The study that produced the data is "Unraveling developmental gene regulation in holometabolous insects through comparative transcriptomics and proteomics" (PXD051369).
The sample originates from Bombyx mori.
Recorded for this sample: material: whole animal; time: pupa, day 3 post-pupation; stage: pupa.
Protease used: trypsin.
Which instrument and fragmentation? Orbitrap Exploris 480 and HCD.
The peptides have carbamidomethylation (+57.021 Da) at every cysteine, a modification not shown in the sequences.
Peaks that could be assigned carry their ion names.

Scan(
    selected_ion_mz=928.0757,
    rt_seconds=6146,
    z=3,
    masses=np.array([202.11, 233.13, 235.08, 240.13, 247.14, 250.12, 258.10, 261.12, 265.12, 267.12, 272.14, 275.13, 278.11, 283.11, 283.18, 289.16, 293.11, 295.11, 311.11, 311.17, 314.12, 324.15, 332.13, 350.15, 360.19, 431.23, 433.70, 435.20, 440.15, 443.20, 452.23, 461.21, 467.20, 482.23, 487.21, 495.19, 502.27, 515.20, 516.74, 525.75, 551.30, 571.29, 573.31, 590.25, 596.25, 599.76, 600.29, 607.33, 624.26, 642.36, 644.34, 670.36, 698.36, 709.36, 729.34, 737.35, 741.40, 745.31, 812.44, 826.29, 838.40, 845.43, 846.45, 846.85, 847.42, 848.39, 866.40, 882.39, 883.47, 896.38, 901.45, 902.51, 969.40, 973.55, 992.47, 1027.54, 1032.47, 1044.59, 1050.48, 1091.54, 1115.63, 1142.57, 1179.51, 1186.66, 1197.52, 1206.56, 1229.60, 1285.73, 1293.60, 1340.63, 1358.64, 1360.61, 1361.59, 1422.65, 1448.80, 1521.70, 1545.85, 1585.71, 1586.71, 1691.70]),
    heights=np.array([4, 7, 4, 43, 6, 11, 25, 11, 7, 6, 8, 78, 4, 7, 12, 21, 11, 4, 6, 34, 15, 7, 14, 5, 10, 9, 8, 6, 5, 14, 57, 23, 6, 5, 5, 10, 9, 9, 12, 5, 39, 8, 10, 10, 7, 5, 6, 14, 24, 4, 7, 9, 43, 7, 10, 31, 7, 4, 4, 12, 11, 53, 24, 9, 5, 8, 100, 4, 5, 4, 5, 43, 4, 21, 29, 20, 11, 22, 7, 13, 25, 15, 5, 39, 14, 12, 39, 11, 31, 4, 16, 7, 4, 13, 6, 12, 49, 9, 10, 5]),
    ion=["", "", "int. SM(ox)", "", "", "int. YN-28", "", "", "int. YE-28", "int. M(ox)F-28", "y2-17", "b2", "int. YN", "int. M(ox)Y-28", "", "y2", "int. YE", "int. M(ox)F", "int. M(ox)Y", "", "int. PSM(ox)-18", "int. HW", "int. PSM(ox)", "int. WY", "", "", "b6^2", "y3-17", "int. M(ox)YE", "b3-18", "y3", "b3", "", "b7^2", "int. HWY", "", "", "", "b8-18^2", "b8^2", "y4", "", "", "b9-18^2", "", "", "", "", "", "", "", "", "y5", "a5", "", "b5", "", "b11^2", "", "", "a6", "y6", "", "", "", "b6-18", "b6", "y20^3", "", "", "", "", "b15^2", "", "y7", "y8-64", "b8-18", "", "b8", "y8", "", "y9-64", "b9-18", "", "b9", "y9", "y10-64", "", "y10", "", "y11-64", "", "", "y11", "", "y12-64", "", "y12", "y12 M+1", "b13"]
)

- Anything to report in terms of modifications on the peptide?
  Yes. To report: oxidation on M9 and oxidation on M15.

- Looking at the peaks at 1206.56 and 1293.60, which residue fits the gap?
  The gap equals 87.04 and corresponds to serine (S), which has a residue mass of 87.03.

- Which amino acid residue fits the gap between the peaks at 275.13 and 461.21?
  Gap 186.08: tryptophan (W), residue mass 186.08.

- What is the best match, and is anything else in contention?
  HHWYLEPSM(ox)YESDVM(ox)FFVYNR - 99%